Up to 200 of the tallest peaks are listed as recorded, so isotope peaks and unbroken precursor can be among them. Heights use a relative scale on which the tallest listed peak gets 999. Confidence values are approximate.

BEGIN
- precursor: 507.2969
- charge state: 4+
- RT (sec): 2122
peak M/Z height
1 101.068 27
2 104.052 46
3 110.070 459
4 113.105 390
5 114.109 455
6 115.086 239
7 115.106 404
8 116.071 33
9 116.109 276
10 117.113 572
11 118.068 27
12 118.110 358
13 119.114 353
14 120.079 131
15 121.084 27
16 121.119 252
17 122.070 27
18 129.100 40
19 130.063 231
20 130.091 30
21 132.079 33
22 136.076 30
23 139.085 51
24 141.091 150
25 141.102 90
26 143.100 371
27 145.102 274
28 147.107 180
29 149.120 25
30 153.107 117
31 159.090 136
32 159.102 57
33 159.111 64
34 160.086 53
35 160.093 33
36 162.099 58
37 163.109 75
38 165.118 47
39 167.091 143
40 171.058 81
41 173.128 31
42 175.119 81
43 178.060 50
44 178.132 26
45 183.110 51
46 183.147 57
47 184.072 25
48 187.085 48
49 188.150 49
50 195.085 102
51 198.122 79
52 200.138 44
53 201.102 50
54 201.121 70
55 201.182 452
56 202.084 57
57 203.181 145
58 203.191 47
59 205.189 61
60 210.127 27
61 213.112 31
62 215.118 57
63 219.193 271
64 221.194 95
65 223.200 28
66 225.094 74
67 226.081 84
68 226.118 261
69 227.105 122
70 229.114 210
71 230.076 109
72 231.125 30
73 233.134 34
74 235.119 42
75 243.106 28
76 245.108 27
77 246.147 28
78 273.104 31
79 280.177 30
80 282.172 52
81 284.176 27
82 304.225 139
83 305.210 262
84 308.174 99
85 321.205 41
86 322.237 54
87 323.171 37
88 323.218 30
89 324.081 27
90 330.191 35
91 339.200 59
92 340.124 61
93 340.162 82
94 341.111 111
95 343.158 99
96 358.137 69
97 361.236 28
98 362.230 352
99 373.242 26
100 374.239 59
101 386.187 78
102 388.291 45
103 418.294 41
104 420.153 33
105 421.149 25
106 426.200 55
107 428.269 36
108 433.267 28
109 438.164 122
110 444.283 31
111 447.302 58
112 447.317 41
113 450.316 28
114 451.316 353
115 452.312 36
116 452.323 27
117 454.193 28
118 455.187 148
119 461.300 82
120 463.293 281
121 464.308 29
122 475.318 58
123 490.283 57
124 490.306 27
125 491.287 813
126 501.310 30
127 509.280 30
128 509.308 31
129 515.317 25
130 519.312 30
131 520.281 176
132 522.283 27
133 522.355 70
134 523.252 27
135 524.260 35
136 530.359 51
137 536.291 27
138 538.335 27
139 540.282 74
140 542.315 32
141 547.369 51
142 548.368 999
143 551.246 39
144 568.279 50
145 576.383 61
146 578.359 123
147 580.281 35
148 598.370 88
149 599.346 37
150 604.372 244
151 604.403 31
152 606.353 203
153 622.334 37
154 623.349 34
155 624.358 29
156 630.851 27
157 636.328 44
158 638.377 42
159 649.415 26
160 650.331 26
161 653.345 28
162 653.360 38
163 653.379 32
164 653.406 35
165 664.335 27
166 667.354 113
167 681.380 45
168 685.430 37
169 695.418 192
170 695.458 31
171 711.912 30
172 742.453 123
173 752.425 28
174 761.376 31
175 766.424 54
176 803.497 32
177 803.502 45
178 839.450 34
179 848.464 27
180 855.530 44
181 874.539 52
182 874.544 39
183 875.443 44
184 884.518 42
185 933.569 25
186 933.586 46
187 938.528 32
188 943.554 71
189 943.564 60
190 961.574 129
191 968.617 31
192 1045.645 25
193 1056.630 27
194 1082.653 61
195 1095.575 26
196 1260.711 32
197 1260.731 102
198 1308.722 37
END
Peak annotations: y(1) +K(itraq8) at 451.32, y(2) +P at 548.37, y(3) +H at 685.43, y(4) +G at 742.45, y(5) +L at 855.53, y(5)^2+ at 428.27, y(6) +L at 968.62, y(8)^2+ +ND at 599.35, b(1) +(itraq8)-W at 491.29, b(2) +L at 604.37, y(2)-H2O at 530.36, y(9)-NH3 at 1308.72, a(1) at 463.29, a(2) at 576.38, int LPQ at 339.20, int PQN at 340.16, int NDL at 343.16, int PQND at 455.19, Imm-H at 110.07, Imm-W at 159.09, intact tag at 305.21, reporter ion at 113.11, reporter ion at 114.11, reporter ion at 115.11, reporter ion at 116.11, reporter ion at 117.11, reporter ion at 118.11, reporter ion at 119.11, reporter ion at 121.12, y(1) isotope at 452.32
Matches:
1) (itraq8)-WLPQNDLLGHPK(itraq8) | 0.90
2) (itraq8)-WIPQNDLLGHPK(itraq8) | 0.05
Leucine and isoleucine cannot be told apart here.
Modifications: an iTRAQ 8-plex tag on the N-terminus and an iTRAQ 8-plex tag on K12
Molecular formula: C80[13C]14H148N24[15N]2O23
Precursor error: -1.8 ppm
Share of listed intensity explained: 40%
Bond coverage: 9 of 11
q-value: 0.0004
Precursor neutral mass: 2025.158 Da

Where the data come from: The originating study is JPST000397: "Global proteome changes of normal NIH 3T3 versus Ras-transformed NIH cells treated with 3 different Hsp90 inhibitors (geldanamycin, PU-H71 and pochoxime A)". The biological source of the sample is Mus musculus. Recorded for this sample: material: cultured fibroblast cells; time: 24 h treatment; medium: DMEM with 10% fetal bovine serum; mixed in run: normal NIH-3T3 and Ras-transformed NIH-3T3 cells treated with vehicle (DMSO), geldanamycin, PU-H71 or pochoxime A. Peptides were produced with trypsin as the protease. For these measurements the instrument was TripleTOF 5600.